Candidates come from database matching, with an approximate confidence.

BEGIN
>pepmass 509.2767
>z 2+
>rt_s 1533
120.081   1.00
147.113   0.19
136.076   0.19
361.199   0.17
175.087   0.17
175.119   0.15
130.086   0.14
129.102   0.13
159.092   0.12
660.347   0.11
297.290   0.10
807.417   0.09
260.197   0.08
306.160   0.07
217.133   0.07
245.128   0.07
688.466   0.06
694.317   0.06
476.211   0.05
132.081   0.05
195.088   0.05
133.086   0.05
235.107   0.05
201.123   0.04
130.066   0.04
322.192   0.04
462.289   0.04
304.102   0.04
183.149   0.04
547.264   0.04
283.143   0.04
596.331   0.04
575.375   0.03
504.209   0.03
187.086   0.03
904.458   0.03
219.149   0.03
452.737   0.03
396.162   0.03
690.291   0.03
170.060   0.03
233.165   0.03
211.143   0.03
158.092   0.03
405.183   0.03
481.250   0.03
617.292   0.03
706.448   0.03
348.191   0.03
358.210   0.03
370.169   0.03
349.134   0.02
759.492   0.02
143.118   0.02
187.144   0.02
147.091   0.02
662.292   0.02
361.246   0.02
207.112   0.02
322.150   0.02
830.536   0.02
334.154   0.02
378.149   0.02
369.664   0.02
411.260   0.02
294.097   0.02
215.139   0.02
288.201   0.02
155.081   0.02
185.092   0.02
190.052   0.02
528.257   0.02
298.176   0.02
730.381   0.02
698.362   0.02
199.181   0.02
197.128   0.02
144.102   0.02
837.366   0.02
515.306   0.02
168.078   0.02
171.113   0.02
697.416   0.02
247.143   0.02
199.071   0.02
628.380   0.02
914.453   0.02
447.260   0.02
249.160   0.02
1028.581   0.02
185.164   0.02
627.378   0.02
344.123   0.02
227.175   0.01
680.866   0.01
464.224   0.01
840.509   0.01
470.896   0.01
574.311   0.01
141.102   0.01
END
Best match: LPFLADWR
Reliability: high, 90%
Elemental formula: C50H72N12O11
Calculated monoisotopic mass: 1016.5444 Da
Bond coverage: 6 of 7
Precursor neutral mass: 1016.539 Da
Order taken from the database: A5-D6
Fragment ions:
y1 +R	175.119
y2 +W	361.199
y4 +AD	547.264
y5 +L	660.347
y6 +F	807.417
y7 +P	904.458
y7^2	452.737
b2 +LP	211.143
b3 +F	358.210
y1-NH3	158.092
a2	183.149
imm F	120.081
imm W	159.092

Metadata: Enzymatic digestion was performed using trypsin. Instrument used: Q Exactive HF. Fragmentation used: HCD.